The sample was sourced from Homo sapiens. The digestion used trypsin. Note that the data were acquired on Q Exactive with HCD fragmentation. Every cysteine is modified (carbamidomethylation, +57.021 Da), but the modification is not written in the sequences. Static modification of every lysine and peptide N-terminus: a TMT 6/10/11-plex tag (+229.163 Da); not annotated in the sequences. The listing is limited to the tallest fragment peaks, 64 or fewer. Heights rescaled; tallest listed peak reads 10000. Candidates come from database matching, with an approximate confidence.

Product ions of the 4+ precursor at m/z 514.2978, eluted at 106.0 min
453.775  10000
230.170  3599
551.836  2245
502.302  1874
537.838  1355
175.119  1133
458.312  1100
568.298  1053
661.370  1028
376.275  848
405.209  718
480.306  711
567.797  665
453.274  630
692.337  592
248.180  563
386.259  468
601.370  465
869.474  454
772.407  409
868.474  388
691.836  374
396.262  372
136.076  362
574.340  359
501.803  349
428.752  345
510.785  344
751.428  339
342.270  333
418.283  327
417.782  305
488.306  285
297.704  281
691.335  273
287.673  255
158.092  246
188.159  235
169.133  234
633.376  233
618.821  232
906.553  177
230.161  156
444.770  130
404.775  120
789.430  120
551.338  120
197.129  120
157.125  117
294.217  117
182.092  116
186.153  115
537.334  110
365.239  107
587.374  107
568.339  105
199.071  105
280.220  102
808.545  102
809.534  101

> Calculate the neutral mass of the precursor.
2053.162 Da, from (m/z − 1.00728) × 4.

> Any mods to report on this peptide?
Yes, it is modified: oxidation on M11.

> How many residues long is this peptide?
12 residues in total.

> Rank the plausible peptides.
KFGDPVVQSDM[Oxidation]K
Conf.: fairly confident
Lower-ranked matches: nothing close

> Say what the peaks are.
376.275 -> y1; 294.217 -> b1^2; 396.262 -> b3^2; 453.775 -> b4^2; 502.302 -> b5^2; 551.836 -> b6^2; 601.370 -> b7^2; 574.340 -> y3-CH4SO; 661.370 -> y4-CH4SO; 789.430 -> y5-CH4SO; 444.770 -> b4-H2O^2; 169.133 -> internal PV-CO; 197.129 -> internal PV; 230.170 -> cleaved tag

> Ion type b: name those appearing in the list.
b1, b3, b4, b5, b6 and b7.

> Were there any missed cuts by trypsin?
1, namely after K1.

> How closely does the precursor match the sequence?
+6.5 ppm, based on a calculated m/z of 514.2944.